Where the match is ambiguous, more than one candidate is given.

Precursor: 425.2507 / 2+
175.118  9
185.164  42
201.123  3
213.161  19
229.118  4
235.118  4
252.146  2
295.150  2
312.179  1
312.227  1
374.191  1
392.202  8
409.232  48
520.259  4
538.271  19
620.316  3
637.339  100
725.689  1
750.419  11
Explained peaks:
| m/z | ion |
|---|---|
| 175.118 | y1 |
| 185.164 | a2 |
| 201.123 | internal VE-CO |
| 213.161 | b2 |
| 229.118 | internal VE |
| 235.118 | internal PH |
| 295.150 | y2-NH3 |
| 312.179 | y2 |
| 312.227 | b3 |
| 392.202 | y3-NH3 |
| 409.232 | y3 |
| 520.259 | y4-H2O |
| 538.271 | y4 |
| 620.316 | y5-NH3 |
| 637.339 | y5 |
| 750.419 | y6 |
Suggested sequence: VIVEPHR, near certain
Modified residues: none
Bond coverage: 6 of 6
Order not shown by the fragments: none

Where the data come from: The sample derives from Arabidopsis thaliana. Digestion enzyme: trypsin.